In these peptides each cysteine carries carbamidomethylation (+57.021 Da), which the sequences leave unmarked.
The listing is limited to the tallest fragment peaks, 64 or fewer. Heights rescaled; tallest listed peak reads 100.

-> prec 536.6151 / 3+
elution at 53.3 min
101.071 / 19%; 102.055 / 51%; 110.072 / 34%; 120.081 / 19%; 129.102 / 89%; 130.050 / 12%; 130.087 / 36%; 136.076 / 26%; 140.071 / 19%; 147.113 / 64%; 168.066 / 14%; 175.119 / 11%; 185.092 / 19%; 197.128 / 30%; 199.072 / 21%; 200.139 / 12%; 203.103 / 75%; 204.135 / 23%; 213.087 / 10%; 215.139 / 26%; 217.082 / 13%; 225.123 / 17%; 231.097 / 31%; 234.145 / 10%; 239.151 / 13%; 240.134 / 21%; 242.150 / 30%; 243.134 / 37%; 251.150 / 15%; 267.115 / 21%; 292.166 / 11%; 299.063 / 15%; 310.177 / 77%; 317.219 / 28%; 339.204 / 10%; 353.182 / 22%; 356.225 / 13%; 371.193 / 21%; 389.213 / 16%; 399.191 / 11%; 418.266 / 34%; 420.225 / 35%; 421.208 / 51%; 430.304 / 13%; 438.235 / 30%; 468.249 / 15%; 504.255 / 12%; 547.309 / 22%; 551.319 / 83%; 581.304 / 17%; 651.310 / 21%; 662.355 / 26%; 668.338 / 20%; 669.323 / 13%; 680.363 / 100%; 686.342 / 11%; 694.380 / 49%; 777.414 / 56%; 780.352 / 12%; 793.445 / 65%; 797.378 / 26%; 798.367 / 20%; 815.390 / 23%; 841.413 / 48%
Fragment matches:
| m/z | ion |
|---|---|
| 147.113 | y1 +K |
| 310.177 | y2 +Y |
| 438.235 | y3 +Q |
| 551.319 | y4 +I |
| 680.363 | y5 +E |
| 793.445 | y6 +L |
| 356.225 | b3 +QKV |
| 686.342 | b7 |
| 815.390 | b8 +E |
| 129.102 | y1-H2O |
| 130.087 | y1-NH3 |
| 292.166 | y2-H2O |
| 420.225 | y3-H2O |
| 421.208 | y3-NH3 |
| 662.355 | y5-H2O |
| 239.151 | b2-H2O |
| 240.134 | b2-NH3 |
| 120.081 | b2-H2O 2+ |
| 339.204 | b3-NH3 |
| 468.249 | b4-NH3 |
| 581.304 | b6-H2O |
| 668.338 | b7-H2O |
| 669.323 | b7-NH3 |
| 797.378 | b8-H2O |
| 798.367 | b8-NH3 |
| 399.191 | b8-H2O 2+ |
| 101.071 | a1 |
| 199.072 | int(SE-H2O) |
| 215.139 | int(EL-CO) |
| 217.082 | int(SE) |
| 225.123 | int(EL-H2O) |
| 242.150 | int(IQ) |
| 243.134 | int(EL) |
| 353.182 | int(EIQ-H2O) |
| 371.193 | int(EIQ) |
| 102.055 | immonium E |
| 136.076 | immonium Y |
Best match: QKVEGGSELEIQYK
Confidence: 99%
Not ruled out: none found
Chemical formula: C70H114N18O25
Bonds covered: 8 of 13
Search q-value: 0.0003
From protein: Hydrogenase expression/formation protein (hypD, A0AAI8QGJ7)
Location: 246-259
Observed mass: 1606.823 Da
Order taken from the database: Q1-V3, E4-S7

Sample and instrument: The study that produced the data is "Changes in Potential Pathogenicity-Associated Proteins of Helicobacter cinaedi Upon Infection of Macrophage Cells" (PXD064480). The specimen is from Helicobacter cinaedi CCUG 18818 = ATCC BAA-847. Enzyme used for proteolysis: trypsin. These spectra were measured on Q Exactive HF.